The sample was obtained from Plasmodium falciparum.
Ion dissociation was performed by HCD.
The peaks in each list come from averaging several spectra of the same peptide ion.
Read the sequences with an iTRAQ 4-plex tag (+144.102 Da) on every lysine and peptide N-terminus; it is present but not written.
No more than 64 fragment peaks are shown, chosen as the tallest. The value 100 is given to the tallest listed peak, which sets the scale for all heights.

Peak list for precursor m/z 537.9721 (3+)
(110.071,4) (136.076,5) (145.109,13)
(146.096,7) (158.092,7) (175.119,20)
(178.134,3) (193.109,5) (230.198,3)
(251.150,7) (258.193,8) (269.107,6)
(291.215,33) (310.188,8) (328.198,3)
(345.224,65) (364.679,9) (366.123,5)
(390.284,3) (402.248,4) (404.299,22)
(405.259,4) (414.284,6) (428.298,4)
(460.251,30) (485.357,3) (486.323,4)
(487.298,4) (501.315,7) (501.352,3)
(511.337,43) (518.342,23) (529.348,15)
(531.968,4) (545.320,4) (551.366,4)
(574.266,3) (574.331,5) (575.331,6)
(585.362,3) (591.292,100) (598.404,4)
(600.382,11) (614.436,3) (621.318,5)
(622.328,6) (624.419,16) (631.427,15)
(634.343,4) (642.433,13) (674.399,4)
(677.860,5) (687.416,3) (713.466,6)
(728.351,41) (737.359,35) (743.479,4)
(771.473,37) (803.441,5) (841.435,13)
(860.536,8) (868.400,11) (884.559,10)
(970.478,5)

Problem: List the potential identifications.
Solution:
1) LSYNDMLLNLK, secure, 99%

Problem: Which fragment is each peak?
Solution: y1 (291.215), y2 (404.299), y3 (518.342), y4 (631.427), y9^2 (634.343), y10^2 (677.860), b1 (258.193), b2 (345.224), b4 (622.328), b5 (737.359), b6 (868.400), y3-17 (501.315), a1 (230.198), precursor-18^3 (531.968), imm. Y (136.076), intact tag (145.109)

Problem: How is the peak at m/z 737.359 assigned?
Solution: mz=737.359; ion=b5; description=the first 5 residues (LSYND), charge 1+

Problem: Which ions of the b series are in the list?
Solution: b1, b2, b4, b5 and b6.

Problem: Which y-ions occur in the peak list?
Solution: y1, y2, y3, y4, y9 and y10.